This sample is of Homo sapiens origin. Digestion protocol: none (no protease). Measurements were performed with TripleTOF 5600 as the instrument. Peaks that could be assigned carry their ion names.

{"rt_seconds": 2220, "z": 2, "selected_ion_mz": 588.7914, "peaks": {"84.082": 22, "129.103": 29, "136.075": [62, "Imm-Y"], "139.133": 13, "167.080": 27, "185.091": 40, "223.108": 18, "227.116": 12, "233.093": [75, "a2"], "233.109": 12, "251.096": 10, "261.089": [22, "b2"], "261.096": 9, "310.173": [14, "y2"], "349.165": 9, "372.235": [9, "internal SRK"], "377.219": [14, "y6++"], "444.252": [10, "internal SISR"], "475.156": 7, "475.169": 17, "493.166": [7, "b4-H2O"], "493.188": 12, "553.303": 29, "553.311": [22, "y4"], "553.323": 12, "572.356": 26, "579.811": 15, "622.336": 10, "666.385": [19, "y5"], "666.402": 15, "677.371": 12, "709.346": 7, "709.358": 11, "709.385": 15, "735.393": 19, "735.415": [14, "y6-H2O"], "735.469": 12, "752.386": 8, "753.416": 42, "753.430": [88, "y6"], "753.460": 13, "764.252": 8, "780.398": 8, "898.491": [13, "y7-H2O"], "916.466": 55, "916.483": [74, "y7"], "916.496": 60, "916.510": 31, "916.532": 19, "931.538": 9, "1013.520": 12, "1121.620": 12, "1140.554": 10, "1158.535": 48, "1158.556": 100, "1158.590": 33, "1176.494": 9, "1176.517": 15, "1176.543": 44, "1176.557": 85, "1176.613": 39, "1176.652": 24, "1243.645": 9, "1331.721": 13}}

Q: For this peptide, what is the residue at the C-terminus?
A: The residue is tyrosine (Y).

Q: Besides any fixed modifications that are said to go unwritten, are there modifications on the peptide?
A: No reportable modification.

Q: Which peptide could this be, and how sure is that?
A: EMYSISRKY (secure, 99%)

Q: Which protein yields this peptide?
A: Small integral membrane protein 19 (SMIM19, Q96E16), residues 82 to 90.

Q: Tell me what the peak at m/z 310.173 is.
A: m/z 310.173 is assigned as y2, that is, the last 2 residues (KY), charge 1+.